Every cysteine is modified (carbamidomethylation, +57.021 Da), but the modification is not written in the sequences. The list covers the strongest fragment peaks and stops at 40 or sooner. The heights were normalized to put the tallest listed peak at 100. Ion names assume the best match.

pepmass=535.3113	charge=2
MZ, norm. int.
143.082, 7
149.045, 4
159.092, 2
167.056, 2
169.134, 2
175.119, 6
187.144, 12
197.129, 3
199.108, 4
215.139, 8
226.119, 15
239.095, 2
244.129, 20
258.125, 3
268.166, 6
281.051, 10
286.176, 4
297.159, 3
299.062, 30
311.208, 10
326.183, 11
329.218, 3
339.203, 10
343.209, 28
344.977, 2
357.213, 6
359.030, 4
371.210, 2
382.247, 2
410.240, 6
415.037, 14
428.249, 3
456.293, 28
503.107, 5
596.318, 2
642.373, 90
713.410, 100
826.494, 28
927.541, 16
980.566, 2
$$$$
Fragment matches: [(175.119, "y1"), (343.209, "y3"), (456.293, "y4"), (642.373, "y5"), (713.410, "y6"), (826.494, "y7"), (927.541, "y8"), (143.082, "b2"), (244.129, "b3"), (357.213, "b4"), (428.249, "b5"), (326.183, "y3-NH3"), (980.566, "y9-H2O"), (226.119, "b3-H2O"), (339.203, "b4-H2O"), (410.240, "b5-H2O"), (596.318, "b6-H2O"), (329.218, "a4"), (187.144, "internal TL-CO"), (197.129, "internal TL-H2O"), (215.139, "internal TL"), (258.125, "internal AW"), (268.166, "internal ATL-H2O"), (286.176, "internal ATL"), (371.210, "internal LAW"), (159.092, "W immonium")]
Putative peptide: AATLAWLPAR - confident
Calculated monoisotopic mass: 1068.6080 Da
Precursor error: +0.0 ppm
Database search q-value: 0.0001
Source protein: Probable aminopeptidase NPEPL1 isoform X1 (LOC113494458, A0A7E5VJU0)
Taxon: Trichoplusia ni
Observed mass: 1068.608 Da

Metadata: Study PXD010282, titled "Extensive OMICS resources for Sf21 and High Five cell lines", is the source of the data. The study covers Spodoptera frugiperda and Trichoplusia ni. Experimental condition: strain: High Five; material: cells; extract: tryptic peptides, high pH reversed-phase prefractionated; method: MaxQuant Andromeda peak list, HCD FTMS. Protease used: trypsin. Processing: isotope clusters collapsed and converted to charge 1; other peaks left as measured.